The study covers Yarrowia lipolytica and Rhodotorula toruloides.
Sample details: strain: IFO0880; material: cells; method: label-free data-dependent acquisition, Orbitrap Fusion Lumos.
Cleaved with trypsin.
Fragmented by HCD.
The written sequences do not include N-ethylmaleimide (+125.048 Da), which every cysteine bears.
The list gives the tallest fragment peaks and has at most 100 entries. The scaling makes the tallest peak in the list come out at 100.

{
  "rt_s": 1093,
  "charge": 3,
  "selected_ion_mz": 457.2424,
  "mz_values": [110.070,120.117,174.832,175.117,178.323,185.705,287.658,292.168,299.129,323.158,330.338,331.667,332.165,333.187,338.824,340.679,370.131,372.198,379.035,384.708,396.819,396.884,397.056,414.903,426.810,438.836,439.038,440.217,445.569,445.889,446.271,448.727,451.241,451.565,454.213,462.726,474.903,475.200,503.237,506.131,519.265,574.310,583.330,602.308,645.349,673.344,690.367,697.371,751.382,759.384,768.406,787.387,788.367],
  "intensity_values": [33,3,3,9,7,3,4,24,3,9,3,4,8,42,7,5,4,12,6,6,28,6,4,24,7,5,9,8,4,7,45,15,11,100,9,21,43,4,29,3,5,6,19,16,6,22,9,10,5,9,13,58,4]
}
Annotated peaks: immonium H = 110.070, y1 = 175.117, y5++ = 292.168, y3 = 333.187, y6-NH3++ = 340.679, b3 = 372.198, y7++ = 384.708, y4 = 446.271, precursor-H2O+++ = 451.241, precursor-NH3+++ = 451.565, b8-NH3++ = 454.213, b8++ = 462.726, b4 = 503.237, b9++ = 519.265, a5 = 574.310, y5 = 583.330, b5 = 602.308, a6 = 645.349, b6 = 673.344, y6 = 697.371, y7-NH3 = 751.382, y7 = 768.406, b7 = 787.387
Call: RSQMVANHLASR (secure)
Modifications: none | Elemental formula: C55H96N22O17S | Monoisotopic mass: 1368.7045 Da | Mass error: +0.7 ppm | Bond coverage: 8 of 11 | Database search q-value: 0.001 | Source protein: 3-hydroxyisobutyryl-CoA hydrolase (FGENESH: predicted gene_7.106, A0A0K3CH59) | Measured neutral mass: 1368.705 Da